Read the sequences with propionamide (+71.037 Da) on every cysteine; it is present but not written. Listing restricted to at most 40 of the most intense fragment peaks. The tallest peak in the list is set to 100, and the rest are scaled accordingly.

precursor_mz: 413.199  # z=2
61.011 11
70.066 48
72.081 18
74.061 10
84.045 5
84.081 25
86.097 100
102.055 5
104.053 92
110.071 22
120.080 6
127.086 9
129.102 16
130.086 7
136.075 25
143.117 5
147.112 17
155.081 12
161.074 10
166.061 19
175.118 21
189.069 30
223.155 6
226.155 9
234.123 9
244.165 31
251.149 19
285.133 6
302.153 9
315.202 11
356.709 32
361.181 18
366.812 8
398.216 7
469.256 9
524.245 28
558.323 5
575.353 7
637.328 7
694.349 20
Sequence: MGLYGER (0.98)
Modified residues: none
Theoretical neutral mass: 824.3851 Da
Intensity explained: 49%
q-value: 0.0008
Protein: Aspartate aminotransferase, mitochondrial (GOT2, P00505)
Protein positions: 281-287
Taxon: Homo sapiens
Observed mass: 824.383 Da
Peptide ends: one end was not made by the enzyme
Residues whose order the peaks leave open: G5-E6
Peak labels: 86.10: immonium L/I, 104.05: immonium M, 189.07: b2, 524.25: y4, 136.08: immonium Y, 175.12: y1, 694.35: y6, 361.18: y3, 161.07: a2, 302.15: b3, 637.33: y5, 102.06: immonium E, 84.05: immonium E-H2O

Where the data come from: Organism of origin: Homo sapiens. Sample conditions: material: brain tissue, Brodmann area 39; extract: sarkosyl-insoluble fraction; clinical group: progressive supranuclear palsy. For digestion, trypsin was used. The spectra come from Q Exactive HF, and fragmentation was by HCD.